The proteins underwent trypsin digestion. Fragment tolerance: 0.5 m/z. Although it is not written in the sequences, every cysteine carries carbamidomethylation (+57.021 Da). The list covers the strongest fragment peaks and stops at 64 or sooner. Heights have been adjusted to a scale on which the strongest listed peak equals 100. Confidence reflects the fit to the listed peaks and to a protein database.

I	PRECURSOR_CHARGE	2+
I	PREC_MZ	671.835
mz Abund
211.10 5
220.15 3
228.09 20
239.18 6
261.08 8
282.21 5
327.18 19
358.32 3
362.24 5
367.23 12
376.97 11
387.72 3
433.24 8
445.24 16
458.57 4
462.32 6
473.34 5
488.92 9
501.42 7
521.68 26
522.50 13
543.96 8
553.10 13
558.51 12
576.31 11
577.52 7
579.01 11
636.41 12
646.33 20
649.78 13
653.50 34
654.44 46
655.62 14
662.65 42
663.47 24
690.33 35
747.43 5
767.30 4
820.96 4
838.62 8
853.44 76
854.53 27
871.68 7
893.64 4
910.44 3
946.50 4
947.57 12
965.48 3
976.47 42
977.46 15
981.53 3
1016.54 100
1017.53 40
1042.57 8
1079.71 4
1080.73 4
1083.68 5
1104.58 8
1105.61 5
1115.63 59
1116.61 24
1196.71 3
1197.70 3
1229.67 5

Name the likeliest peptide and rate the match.
1. INVYYNE(+14.02)ATGGK | 0.90

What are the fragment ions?
y9	1016.54
y8	853.44
y10	1115.63
p-H2O²⁺	662.65
y9 M+1	1017.53
y7	690.33
b5	653.50
y8 M+1	854.53
y10 M+1	1116.61
b2	228.09
b3	327.18
y10²⁺	558.51
b5-NH3	636.41
y6	576.31
y5	433.24
y3	261.08
a4	462.32
y4	362.24
b4-NH3	473.34
y11	1229.67
b2-NH3	211.10
b6	767.30
b7	910.44
b11	1196.71
b8	981.53
b11 M+1	1197.70

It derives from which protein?
Tubulin beta-4B chain (TUBB4B, P68371), residues 47 to 58.